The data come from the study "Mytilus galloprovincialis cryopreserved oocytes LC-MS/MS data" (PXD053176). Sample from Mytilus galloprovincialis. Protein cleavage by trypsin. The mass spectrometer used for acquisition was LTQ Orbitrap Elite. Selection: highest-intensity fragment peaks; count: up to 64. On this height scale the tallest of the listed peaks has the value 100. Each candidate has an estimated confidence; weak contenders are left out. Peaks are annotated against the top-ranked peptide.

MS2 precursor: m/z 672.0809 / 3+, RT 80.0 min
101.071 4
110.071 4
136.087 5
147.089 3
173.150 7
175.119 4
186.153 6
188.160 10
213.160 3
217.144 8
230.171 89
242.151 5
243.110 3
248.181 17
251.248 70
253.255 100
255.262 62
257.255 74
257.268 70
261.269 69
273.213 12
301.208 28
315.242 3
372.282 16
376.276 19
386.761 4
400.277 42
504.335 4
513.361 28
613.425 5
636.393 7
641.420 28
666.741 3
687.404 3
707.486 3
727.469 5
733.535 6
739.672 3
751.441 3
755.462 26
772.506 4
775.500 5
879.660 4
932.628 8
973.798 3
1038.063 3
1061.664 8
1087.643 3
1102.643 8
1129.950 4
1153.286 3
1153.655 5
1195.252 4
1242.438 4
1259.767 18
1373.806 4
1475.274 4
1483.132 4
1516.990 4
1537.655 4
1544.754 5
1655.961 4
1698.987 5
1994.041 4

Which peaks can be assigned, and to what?
101.071 → Q immonium
230.171 → intact tag
273.213 → a(1)
301.208 → b(1)
372.282 → a(2)
376.276 → y(1)
400.277 → b(2)
513.361 → b(3)
613.425 → a(4)
641.420 → b(4)
727.469 → a(5)
733.535 → y(2)
751.441 → y(9)^2
755.462 → b(5)
932.628 → y(4)
1061.664 → y(5)
1259.767 → y(7)
1373.806 → y(8)

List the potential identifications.
[+229.1629]-AVIQNPTEAQK[+229.1629]K[+229.1629]
How sure: firm, 99%

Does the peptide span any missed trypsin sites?
Yes: after K11 (1 in all).

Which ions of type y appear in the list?
y1, y2, y4, y5, y7, y8 and y9.

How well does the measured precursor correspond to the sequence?
Compared with the calculated m/z (672.0803), the error amounts to +0.9 ppm.